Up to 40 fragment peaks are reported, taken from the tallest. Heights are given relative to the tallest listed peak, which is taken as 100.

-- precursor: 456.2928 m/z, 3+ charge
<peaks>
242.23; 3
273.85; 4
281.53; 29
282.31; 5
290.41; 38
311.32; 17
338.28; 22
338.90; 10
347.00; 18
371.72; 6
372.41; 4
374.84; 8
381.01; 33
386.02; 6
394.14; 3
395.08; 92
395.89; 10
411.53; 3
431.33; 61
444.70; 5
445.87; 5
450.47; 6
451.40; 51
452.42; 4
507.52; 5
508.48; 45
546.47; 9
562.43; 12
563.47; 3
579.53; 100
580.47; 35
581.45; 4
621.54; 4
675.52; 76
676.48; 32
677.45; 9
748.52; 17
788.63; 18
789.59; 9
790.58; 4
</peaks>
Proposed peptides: {"[+304.2071]-LQEAAVK[+304.2071]": "toss-up, 50%", "[+304.2071]-LAGLEQK[+304.2071]": "long shot, 25%", "[+304.2071]-LEQAGIK[+304.2071]": "long shot, 5%", "none of these": "long shot, 20%"}
Another sequence also explains some of the peaks.
Neutral mass: 1365.857 Da
Peak assignments (first sequence): [(311.32, "y3^2+"), (347.00, "y4^2+"), (411.53, "y5^2+"), (451.40, "y1"), (452.42, "y1 13C"), (546.47, "b2"), (621.54, "y3"), (675.52, "b3"), (676.48, "b3 13C")]

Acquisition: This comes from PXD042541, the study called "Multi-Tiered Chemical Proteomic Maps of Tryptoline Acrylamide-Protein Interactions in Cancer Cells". The sample was obtained from Homo sapiens. The sample: strain: Ramos; material: cells. Protease: trypsin. Dissociation method: CID. MS2 resolution: low (0.5 m/z tolerance).